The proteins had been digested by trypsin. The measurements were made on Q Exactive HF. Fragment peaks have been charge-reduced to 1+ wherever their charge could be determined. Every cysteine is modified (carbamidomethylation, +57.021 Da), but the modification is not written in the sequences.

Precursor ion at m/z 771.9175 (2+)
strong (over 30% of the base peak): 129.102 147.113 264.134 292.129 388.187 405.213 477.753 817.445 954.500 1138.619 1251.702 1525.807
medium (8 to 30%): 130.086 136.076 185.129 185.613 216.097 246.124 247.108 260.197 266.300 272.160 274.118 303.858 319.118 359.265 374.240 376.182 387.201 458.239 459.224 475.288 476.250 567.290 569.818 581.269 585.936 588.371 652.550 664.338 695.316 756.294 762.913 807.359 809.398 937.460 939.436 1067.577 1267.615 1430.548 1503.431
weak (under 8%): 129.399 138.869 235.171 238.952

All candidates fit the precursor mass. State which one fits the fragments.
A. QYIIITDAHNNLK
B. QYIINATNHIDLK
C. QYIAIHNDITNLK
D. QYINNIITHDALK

C

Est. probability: 0.99
Peak identities: y1-H2O (129.102); y1-NH3 (130.086); immonium Y (136.076); y1 (147.113); int(IA) (185.129); int(TN) (216.097); y2 (260.197); a2 (264.134); b2-H2O (274.118); b2 (292.129); y3 (374.240); b3-H2O (387.201); b3-NH3 (388.187); b3 (405.213); b4-H2O (458.239); b4-NH3 (459.224); y4 (475.288); b4 (476.250); y8++ (477.753); y10++ (569.818); y5 (588.371); p-H2O++ (762.913); y7 (817.445); b8-H2O (937.460); y8 (954.500); y9 (1067.577); y10 (1138.619); y11 (1251.702)